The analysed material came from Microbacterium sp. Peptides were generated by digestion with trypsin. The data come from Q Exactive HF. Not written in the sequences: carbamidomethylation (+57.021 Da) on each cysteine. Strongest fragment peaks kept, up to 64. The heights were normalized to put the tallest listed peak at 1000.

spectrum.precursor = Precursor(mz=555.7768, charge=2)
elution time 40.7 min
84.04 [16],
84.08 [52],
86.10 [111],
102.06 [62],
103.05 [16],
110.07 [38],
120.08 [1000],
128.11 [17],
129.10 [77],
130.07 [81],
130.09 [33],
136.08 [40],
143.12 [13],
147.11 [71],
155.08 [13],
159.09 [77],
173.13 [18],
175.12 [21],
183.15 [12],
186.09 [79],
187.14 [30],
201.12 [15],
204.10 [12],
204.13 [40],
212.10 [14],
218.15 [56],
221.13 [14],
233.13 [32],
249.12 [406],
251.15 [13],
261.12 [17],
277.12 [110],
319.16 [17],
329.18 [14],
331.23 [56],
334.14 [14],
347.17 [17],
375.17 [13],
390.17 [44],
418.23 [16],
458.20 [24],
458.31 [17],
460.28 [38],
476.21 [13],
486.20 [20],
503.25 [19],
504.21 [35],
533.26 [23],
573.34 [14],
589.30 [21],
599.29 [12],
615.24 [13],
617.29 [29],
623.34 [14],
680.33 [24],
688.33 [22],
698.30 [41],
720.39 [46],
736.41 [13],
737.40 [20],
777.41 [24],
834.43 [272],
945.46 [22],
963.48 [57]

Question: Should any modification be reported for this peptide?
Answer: None to report.

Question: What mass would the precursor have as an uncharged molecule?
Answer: M = (m/z − 1.00728) × 2 = 1109.539 Da.

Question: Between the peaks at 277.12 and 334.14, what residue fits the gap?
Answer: The two peaks differ by 57.02; this matches glycine (G), residue mass 57.02.

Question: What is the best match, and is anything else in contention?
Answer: FEGGPYELAK
Est. probability: 99%
Alternative assignments: none close

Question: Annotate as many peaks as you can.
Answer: 147.11 y1+, 218.15 y2+, 331.23 y3+, 460.28 y4+, 623.34 y5+, 720.39 y6+, 777.41 y7+, 834.43 y8+, 963.48 y9+, 277.12 b2+, 334.14 b3+, 129.10 y1-H2O+, 130.09 y1-NH3+, 201.12 y2-NH3+, 945.46 y9-H2O+, 249.12 a2+, 155.08 int(GP), 212.10 int(GGP), 233.13 int(PY-CO), 261.12 int(PY), 375.17 int(GGPY), 390.17 int(PYE), 503.25 int(PYEL), 84.04 immonium E-H2O, 84.08 immonium K-NH3, 86.10 immonium L/I, 102.06 immonium E, 120.08 immonium F, 136.08 immonium Y